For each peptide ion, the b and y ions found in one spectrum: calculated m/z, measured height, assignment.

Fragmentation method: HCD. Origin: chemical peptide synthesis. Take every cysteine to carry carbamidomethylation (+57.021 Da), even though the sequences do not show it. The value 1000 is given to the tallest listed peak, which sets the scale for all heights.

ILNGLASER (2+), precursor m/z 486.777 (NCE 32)
m=175.119 h=101 [y1]
m=227.175 h=188 [b2]
m=304.162 h=16 [y2]
m=341.218 h=19 [b3]
m=391.194 h=83 [y3]
m=398.240 h=27 [b4]
m=462.231 h=274 [y4]
m=575.315 h=79 [y5]
m=632.336 h=358 [y6]
m=746.379 h=1000 [y7]
m=859.463 h=210 [y8]

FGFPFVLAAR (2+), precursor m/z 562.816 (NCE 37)
m=175.119 h=125 [y1]
m=205.097 h=209 [b2]
m=246.156 h=31 [y2]
m=317.193 h=105 [y3]
m=352.166 h=17 [b3]
m=387.237 h=171 [y7^2]
m=430.277 h=301 [y4]
m=449.218 h=11 [b4]
m=460.771 h=8 [y8^2]
m=529.346 h=501 [y5]
m=676.414 h=468 [y6]
m=773.467 h=1000 [y7]
m=920.535 h=32 [y8]
m=977.557 h=105 [y9]

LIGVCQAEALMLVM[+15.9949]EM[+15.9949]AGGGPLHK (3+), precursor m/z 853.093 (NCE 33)
m=147.113 h=272 [y1]
m=227.175 h=888 [b2]
m=284.172 h=187 [y2]
m=284.197 h=1000 [b3]
m=383.265 h=128 [b4]
m=442.226 h=67 [y9^2]
m=551.330 h=171 [y5]
m=580.265 h=125 [y11^2]
m=608.352 h=243 [y6]
m=629.800 h=102 [y12^2]
m=665.373 h=609 [y7]
m=686.342 h=112 [y13^2]
m=736.410 h=397 [y8]
m=808.404 h=83 [y15^2]
m=843.922 h=108 [y16^2]
m=871.434 h=154 [b8]
m=883.445 h=288 [y9]
m=908.444 h=114 [y17^2]
m=942.471 h=352 [b9]
m=943.962 h=158 [y18^2]
m=1012.488 h=387 [y10]
m=1055.555 h=224 [b10]
m=1159.523 h=414 [y11]
m=1166.052 h=122 [y22^2]
m=1186.596 h=203 [b11]
m=1258.592 h=349 [y12]
m=1371.676 h=242 [y13]
m=1502.716 h=186 [y14]
m=1615.800 h=129 [y15]

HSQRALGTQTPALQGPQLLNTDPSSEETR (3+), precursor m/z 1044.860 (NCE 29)
m=175.119 h=54 [y1]
m=225.098 h=59 [b2]
m=276.167 h=115 [y2]
m=405.209 h=64 [y3]
m=490.257 h=73 [b9^2]
m=534.252 h=31 [y4]
m=540.781 h=195 [b10^2]
m=580.295 h=60 [b5]
m=589.307 h=35 [b11^2]
m=621.284 h=34 [y5]
m=624.826 h=410 [b12^2]
m=681.368 h=297 [b13^2]
m=693.379 h=102 [b6]
m=745.397 h=358 [b14^2]
m=750.401 h=59 [b7]
m=773.908 h=251 [b15^2]
m=793.886 h=200 [y14^2]
m=805.369 h=1000 [y7]
m=822.397 h=130 [y15^2]
m=851.448 h=34 [b8]
m=886.464 h=306 [b17^2]
m=920.396 h=156 [y8]
m=943.006 h=301 [b18^2]
m=979.507 h=83 [b9]
m=999.548 h=187 [b19^2]
m=1021.443 h=218 [y9]
m=1027.013 h=128 [y19^2]
m=1056.569 h=107 [b20^2]
m=1080.554 h=218 [b10]
m=1107.093 h=52 [b21^2]
m=1135.486 h=415 [y10]
m=1164.606 h=192 [b22^2]
m=1248.570 h=399 [y11]
m=1361.728 h=230 [b13]
m=1489.787 h=167 [b14]
m=1546.808 h=120 [b15]
m=1586.766 h=84 [y14]
m=1643.787 h=172 [y15]
m=1771.846 h=39 [y16]

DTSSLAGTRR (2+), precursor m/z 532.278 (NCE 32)
m=175.119 h=167 [y1]
m=217.082 h=93 [b2]
m=280.667 h=20 [y5^2]
m=304.114 h=11 [b3]
m=337.209 h=36 [y6^2]
m=380.725 h=49 [y7^2]
m=391.146 h=16 [b4]
m=424.241 h=119 [y8^2]
m=432.268 h=13 [y3]
m=474.765 h=1000 [y9^2]
m=489.289 h=58 [y4]
m=504.230 h=11 [b5]
m=560.326 h=94 [y5]
m=575.267 h=9 [b6]
m=673.410 h=29 [y6]
m=760.442 h=43 [y7]
m=847.474 h=32 [y8]
m=889.437 h=75 [b9]

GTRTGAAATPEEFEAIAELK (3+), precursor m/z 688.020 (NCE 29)
m=147.113 h=136 [y1]
m=260.197 h=141 [y2]
m=308.164 h=34 [b7^2]
m=343.683 h=43 [b8^2]
m=389.239 h=52 [y3]
m=394.206 h=94 [b9^2]
m=442.733 h=56 [b10^2]
m=460.277 h=233 [y4]
m=460.758 h=31 [y8^2]
m=507.254 h=41 [b11^2]
m=544.284 h=100 [b6]
m=573.361 h=169 [y5]
m=615.321 h=245 [b7]
m=638.327 h=956 [y11^2]
m=644.398 h=287 [y6]
m=686.358 h=509 [b8]
m=688.851 h=248 [y12^2]
m=745.350 h=38 [b15^2]
m=773.440 h=283 [y7]
m=787.406 h=1000 [b9]
m=920.509 h=297 [y8]
m=1013.501 h=87 [b11]
m=1049.551 h=317 [y9]
m=1142.544 h=101 [b12]
m=1178.594 h=176 [y10]
m=1275.647 h=469 [y11]

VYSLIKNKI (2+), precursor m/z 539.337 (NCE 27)
m=132.102 h=49 [y1]
m=260.197 h=43 [y2]
m=263.139 h=417 [b2]
m=350.171 h=164 [b3]
m=374.240 h=91 [y3]
m=408.271 h=285 [y7^2]
m=463.255 h=47 [b4]
m=473.790 h=61 [b8^2]
m=489.803 h=333 [y8^2]
m=502.335 h=209 [y4]
m=576.339 h=27 [b5]
m=615.419 h=211 [y5]
m=728.503 h=150 [y6]
m=815.535 h=1000 [y7]
m=818.477 h=41 [b7]
m=946.572 h=39 [b8]
m=978.598 h=166 [y8]

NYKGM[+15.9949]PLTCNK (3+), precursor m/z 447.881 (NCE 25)
m=136.074 h=84 [Y immonium]
m=147.113 h=32 [y1]
m=261.156 h=85 [y2]
m=261.621 h=27 [y4^2]
m=278.114 h=31 [b2]
m=305.636 h=162 [b5^2]
m=354.163 h=80 [b6^2]
m=366.689 h=223 [y6^2]
m=406.208 h=7 [b3]
m=410.705 h=16 [b7^2]
m=421.186 h=106 [y3]
m=440.207 h=5 [y7^2]
m=461.229 h=17 [b8^2]
m=463.230 h=46 [b4]
m=522.234 h=1000 [y4]
m=532.765 h=179 [y9^2]
m=541.244 h=46 [b9^2]
m=610.265 h=395 [b5]
m=614.297 h=205 [y10^2]
m=635.318 h=79 [y5]
m=707.318 h=17 [b6]
m=732.371 h=322 [y6]
m=820.402 h=6 [b7]
m=879.406 h=4 [y7]
m=936.428 h=32 [y8]

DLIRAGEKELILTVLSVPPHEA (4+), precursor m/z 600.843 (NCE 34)
m=229.118 h=55 [b2]
m=275.635 h=163 [y5^2]
m=325.169 h=17 [y6^2]
m=342.202 h=18 [b3]
m=356.156 h=135 [y3]
m=453.209 h=102 [y4]
m=484.952 h=27 [b13^3]
m=498.303 h=38 [b4]
m=506.775 h=32 [b9^2]
m=549.322 h=13 [y15^3]
m=550.262 h=1000 [y5]
m=563.317 h=67 [b10^2]
m=569.341 h=22 [b5]
m=584.680 h=17 [b16^3]
m=592.336 h=17 [y16^3]
m=619.859 h=84 [b11^2]
m=626.362 h=13 [b6]
m=649.330 h=51 [y6]
m=676.401 h=65 [b12^2]
m=726.925 h=123 [b13^2]
m=736.362 h=85 [y7]
m=755.405 h=56 [b7]
m=762.446 h=41 [y21^3]
m=776.459 h=93 [b14^2]
m=833.001 h=9 [b15^2]
m=849.446 h=36 [y8]
m=883.500 h=18 [b8]
m=1012.542 h=13 [b9]
m=1125.626 h=8 [b10]
m=1238.710 h=7 [b11]

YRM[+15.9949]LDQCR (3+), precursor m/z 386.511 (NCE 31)
m=175.119 h=854 [y1]
m=234.107 h=455 [b3^2]
m=320.172 h=608 [b2]
m=335.150 h=523 [y2]
m=348.163 h=67 [b5^2]
m=463.208 h=1000 [y3]
m=467.207 h=708 [b3]
m=497.731 h=87 [y7^2]
m=578.235 h=469 [y4]
m=580.291 h=174 [b4]
m=691.319 h=61 [y5]
m=695.318 h=75 [b5]

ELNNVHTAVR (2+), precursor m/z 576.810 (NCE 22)
m=175.119 h=207 [y1]
m=243.134 h=114 [b2]
m=274.187 h=44 [y2]
m=345.224 h=112 [y3]
m=357.177 h=70 [b3]
m=398.725 h=44 [y7^2]
m=446.272 h=279 [y4]
m=455.746 h=619 [y8^2]
m=471.220 h=128 [b4]
m=512.288 h=192 [y9^2]
m=570.288 h=327 [b5]
m=583.331 h=1000 [y5]
m=682.399 h=183 [y6]
m=707.347 h=138 [b6]
m=796.442 h=176 [y7]
m=808.395 h=77 [b7]
m=879.432 h=43 [b8]
m=910.485 h=232 [y8]
m=978.500 h=136 [b9]

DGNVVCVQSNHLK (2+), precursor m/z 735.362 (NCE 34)
m=147.113 h=60 [y1]
m=173.056 h=172 [b2]
m=260.197 h=57 [y2]
m=287.099 h=1000 [b3]
m=386.167 h=384 [b4]
m=397.256 h=168 [y3]
m=493.248 h=31 [y8^2]
m=511.299 h=96 [y4]
m=598.331 h=187 [y5]
m=645.266 h=18 [b6]
m=726.389 h=149 [y6]
m=985.488 h=704 [y8]
m=1084.557 h=559 [y9]
m=1183.625 h=61 [y10]

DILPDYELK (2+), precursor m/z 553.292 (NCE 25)
m=147.113 h=8 [y1]
m=229.118 h=643 [b2]
m=260.197 h=19 [y2]
m=342.202 h=117 [b3]
m=382.695 h=154 [y6^2]
m=389.239 h=7 [y3]
m=439.237 h=226 [y7^2]
m=552.303 h=40 [y4]
m=667.330 h=26 [y5]
m=717.345 h=1 [b6]
m=764.383 h=1000 [y6]
m=846.388 h=2 [b7]
m=877.467 h=335 [y7]
m=959.472 h=2 [b8]